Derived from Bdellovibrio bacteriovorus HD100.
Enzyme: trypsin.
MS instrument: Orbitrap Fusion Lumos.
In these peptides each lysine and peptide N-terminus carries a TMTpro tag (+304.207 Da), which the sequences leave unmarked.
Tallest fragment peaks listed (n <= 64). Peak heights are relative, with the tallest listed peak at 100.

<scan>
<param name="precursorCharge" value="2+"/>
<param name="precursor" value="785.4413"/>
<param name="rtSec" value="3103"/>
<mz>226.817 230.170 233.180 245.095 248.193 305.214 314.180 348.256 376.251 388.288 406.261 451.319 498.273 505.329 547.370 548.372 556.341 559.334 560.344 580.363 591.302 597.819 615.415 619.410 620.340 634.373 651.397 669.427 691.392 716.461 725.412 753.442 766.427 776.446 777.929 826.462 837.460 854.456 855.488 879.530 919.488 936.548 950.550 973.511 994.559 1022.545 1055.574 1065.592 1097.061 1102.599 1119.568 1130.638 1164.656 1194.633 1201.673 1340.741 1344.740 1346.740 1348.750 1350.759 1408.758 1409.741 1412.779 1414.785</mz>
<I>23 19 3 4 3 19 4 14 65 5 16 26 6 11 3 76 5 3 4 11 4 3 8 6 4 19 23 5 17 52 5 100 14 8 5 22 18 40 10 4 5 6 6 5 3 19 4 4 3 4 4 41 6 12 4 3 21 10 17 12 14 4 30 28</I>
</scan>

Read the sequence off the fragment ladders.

Converting the precursor at m/z 785.4413 (2+) to neutral mass gives 1568.868 Da.

y ions: C-terminus first, starting mass water plus a proton (19.018):
y1 451.319: +432.301 = K(+304.21)
y2 580.363: +129.044 = E
y3 651.397: +71.034 = A
y4 766.427: +115.030 = D
y5 837.460: +71.033 = A
y6 950.550: +113.090 = L/I
y8 1194.633: +244.083 = possibly D + E, or M(+15.99) + P
From the end of the y ladder to the whole peptide (MH+): 375.24 = A with the terminal +304.21

b series, N-terminal end first, starting from the mass of a proton (1.007):
b1 376.251: +375.244 = A with the terminal +304.21
b3 620.340: +244.089 = possibly D + E, or M(+15.99) + P
b? 919.488: +299.148 = possibly L/I + W
b? 1119.568: +200.080 = possibly A + E, or C + P
MH+ less water exceeds the last b ion by 432.30, corresponding to K(+304.21)

What the steps support is A<gap 244.089>LADAEK; they leave the rest open. I and L are not distinguished.

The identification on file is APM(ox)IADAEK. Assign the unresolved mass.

PM(ox) weighs 244.088, for the gap of 244.089.
Whole peptide: calculated 1568.873 Da, measured 1568.868.

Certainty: 99%
Fragment ions:
| m/z | ion |
|---|---|
| 305.21 | whole tag |
| 348.26 | a1+ |
| 376.25 | b1+ |
| 451.32 | y1+ |
| 556.34 | b3-CH4SO+ |
| 580.36 | y2+ |
| 597.82 | y8++ |
| 620.34 | b3+ |
| 634.37 | y3-NH3+ |
| 651.40 | y3+ |
| 669.43 | b4-CH4SO+ |
| 753.44 | precursor-CH4SO++ |
| 766.43 | y4+ |
| 837.46 | y5+ |
| 855.49 | b6-CH4SO+ |
| 919.49 | b6+ |
| 950.55 | y6+ |
| 1055.57 | b8-CH4SO+ |
| 1119.57 | b8+ |
| 1130.64 | y8-CH4SO+ |
| 1194.63 | y8+ |
Apparently also in the isolation window: TVEGYPAPK/2 at m/z 785.46, with b2+ 505.33, y2+ 548.37, y3+ 619.41, b4+ 691.39, y4+ 716.46, b5+ 854.46, y5+ 879.53, y6+ 936.55, b7+ 1022.55, y7+ 1065.59, y8+ 1164.66